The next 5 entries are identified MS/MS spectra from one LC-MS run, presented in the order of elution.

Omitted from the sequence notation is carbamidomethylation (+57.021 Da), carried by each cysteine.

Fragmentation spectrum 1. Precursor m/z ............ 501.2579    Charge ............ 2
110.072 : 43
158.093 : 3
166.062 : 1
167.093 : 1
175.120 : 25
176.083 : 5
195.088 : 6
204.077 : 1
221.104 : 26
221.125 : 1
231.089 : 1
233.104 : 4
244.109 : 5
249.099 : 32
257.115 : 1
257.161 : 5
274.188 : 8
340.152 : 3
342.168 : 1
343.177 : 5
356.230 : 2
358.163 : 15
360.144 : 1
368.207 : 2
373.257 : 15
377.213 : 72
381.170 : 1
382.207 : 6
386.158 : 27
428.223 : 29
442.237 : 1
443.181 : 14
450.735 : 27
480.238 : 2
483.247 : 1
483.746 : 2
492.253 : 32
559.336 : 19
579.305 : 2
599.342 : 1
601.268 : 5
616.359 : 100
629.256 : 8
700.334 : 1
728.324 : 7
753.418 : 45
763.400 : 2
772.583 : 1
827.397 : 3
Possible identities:
#1 [Gln->pyro-Glu]-QHHGWVVR | very strong, 99%
Molecular formula: C46H64N16O10
Assigned peaks: 616.359 [y5], 377.213 [y6(2+)], 753.418 [y6], 110.072 [imm H], 492.253 [precursor-H2O(2+)], 249.099 [b2], 386.158 [b3], 221.104 [a2], 175.120 [y1], 559.336 [y4], 373.257 [y3], 358.163 [a3], 443.181 [b4], 274.188 [y2], 629.256 [b5], 728.324 [b6], 195.088 [internal HG], 257.161 [y2-NH3], 601.268 [a5], 244.109 [internal GW], 343.177 [internal GWV], 827.397 [b7], 158.093 [y1-NH3], 480.238 [internal HGWV], 356.230 [y3-NH3], 231.089 [b2-H2O], 700.334 [a6], 381.170 [internal HGW], 167.093 [internal HG-CO]

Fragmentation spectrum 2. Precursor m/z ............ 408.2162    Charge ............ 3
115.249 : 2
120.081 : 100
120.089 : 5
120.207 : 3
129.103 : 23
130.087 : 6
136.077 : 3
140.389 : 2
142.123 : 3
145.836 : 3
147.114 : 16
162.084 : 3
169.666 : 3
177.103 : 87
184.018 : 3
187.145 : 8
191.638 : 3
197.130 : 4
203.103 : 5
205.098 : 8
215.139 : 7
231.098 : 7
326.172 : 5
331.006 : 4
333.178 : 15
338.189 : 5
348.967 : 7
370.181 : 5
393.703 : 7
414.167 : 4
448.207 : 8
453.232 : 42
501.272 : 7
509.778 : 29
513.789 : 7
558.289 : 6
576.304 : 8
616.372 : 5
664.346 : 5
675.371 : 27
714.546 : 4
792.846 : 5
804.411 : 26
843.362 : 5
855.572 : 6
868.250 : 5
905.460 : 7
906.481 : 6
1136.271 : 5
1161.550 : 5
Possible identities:
#1 GFLTEVKN[Deamidated]GEK | very strong, 99%
Molecular formula: C54H87N13O19
Assigned peaks: 120.081 [imm F], 177.103 [a2], 453.232 [y8(2+)], 509.778 [y9(2+)], 675.371 [y6], 804.411 [y7], 129.103 [y1-H2O], 147.114 [y1], 333.178 [y3], 187.145 [internal LT-CO], 576.304 [y5], 448.207 [y4], 205.098 [b2], 231.098 [internal TE], 905.460 [y8], 393.703 [y7-H2O(2+)], 215.139 [internal LT], 130.087 [y1-NH3], 558.289 [y5-H2O], 338.189 [y6(2+)], 203.103 [internal TE-CO], 197.130 [internal LT-H2O]

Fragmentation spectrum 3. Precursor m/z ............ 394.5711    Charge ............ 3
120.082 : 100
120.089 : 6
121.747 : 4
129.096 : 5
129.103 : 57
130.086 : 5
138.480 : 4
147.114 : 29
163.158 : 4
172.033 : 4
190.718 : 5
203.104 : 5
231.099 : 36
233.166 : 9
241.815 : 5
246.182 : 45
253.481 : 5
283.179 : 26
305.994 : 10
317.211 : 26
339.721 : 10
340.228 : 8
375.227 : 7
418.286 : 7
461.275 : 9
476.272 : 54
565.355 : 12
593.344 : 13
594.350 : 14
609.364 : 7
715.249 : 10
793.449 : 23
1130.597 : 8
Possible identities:
#1 FLKGFLTEVK | very strong, 99%
Molecular formula: C58H92N12O14
Assigned peaks: 120.082 [imm F], 129.103 [y1-H2O], 476.272 [y4], 246.182 [y2], 231.099 [internal TE], 147.114 [y1], 793.449 [y7], 593.344 [b5], 565.355 [a5], 233.166 [a2], 461.275 [y8(2+)], 375.227 [y3], 130.086 [y1-NH3], 203.104 [internal TE-CO]

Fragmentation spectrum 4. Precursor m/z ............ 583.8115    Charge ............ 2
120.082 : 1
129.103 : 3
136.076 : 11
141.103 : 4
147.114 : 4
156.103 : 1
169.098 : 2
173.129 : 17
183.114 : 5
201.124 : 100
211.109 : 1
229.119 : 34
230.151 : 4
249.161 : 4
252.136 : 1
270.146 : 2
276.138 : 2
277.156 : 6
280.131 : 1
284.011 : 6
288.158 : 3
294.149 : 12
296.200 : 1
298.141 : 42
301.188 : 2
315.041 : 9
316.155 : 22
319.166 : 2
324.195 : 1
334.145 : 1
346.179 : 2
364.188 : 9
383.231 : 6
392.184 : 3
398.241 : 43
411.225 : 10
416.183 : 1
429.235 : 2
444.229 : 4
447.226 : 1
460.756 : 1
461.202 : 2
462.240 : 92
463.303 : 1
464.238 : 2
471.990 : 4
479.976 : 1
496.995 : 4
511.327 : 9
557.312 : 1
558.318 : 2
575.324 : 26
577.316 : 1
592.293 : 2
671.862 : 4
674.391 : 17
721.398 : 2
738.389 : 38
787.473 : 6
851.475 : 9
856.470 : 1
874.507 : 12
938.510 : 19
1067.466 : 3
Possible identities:
#1 DLSLYLPAM[Oxidation]K | very strong, 99%
Molecular formula: C53H87N11O16S; Organism: Homo sapiens
Assigned peaks: 201.124 [a2], 462.240 [y4], 398.241 [y4-CH4SO], 298.141 [b3-H2O], 738.389 [y6], 229.119 [b2], 575.324 [y5], 316.155 [b3], 938.510 [y8], 674.391 [y6-CH4SO], 874.507 [y8-CH4SO], 294.149 [y2], 136.076 [imm Y], 411.225 [b4-H2O], 364.188 [internal SLY], 851.475 [y7], 511.327 [y5-CH4SO], 277.156 [internal LY], 787.473 [y7-CH4SO], 249.161 [internal LY-CO], 141.103 [internal PA-CO], 230.151 [y2-CH4SO], 147.114 [y1], 444.229 [y4-H2O], 129.103 [y1-H2O], 288.158 [a3], 346.179 [internal SLY-H2O], 592.293 [b5], 276.138 [y2-H2O], 169.098 [internal PA], 429.235 [b4], 301.188 [y3-CH4SO], 460.756 [y8-H2O(2+)], 211.109 [b2-H2O]

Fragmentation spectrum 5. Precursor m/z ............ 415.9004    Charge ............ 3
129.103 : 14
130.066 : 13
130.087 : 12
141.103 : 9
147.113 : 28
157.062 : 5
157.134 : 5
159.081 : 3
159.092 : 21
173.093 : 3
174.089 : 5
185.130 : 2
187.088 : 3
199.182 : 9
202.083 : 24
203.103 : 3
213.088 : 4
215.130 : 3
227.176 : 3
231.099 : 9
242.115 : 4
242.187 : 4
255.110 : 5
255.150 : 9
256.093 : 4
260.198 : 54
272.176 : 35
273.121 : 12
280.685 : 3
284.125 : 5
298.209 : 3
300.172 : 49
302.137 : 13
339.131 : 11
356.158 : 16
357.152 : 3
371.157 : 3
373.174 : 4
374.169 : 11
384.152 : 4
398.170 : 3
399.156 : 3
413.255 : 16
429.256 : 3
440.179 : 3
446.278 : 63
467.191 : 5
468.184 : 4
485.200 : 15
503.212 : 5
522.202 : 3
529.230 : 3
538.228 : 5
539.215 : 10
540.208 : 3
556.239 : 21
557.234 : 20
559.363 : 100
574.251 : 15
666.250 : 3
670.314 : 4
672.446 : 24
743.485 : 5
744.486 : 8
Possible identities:
#1 NSATEALLWLK | very strong, 99%
Molecular formula: C57H92N14O17
Assigned peaks: 559.363 [y4], 446.278 [y3], 260.198 [y2], 300.172 [internal LW], 272.176 [internal LW-CO], 147.113 [y1], 202.083 [b2], 672.446 [y5], 159.092 [imm W], 556.239 [b6-H2O], 356.158 [b4-H2O], 413.255 [internal LLW], 574.251 [b6], 485.200 [b5-H2O], 129.103 [y1-H2O], 302.137 [internal ATE], 130.087 [y1-NH3], 273.121 [b3], 374.169 [b4], 199.182 [internal LL-CO], 231.099 [internal TE], 157.134 [internal AL-CO], 255.110 [b3-H2O], 743.485 [y6], 174.089 [a2], 284.125 [internal ATE-H2O], 503.212 [b5], 256.093 [b3-NH3], 373.174 [internal ATEA], 670.314 [b7-NH3], 242.187 [y2-H2O], 213.088 [internal TE-H2O], 203.103 [internal TE-CO], 215.130 [y3-NH3(2+)], 173.093 [internal AT], 429.256 [y3-NH3], 227.176 [internal LL], 185.130 [internal AL]

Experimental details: Sample source (organism): Homo sapiens. Protein cleavage by trypsin. Fragmentation by HCD.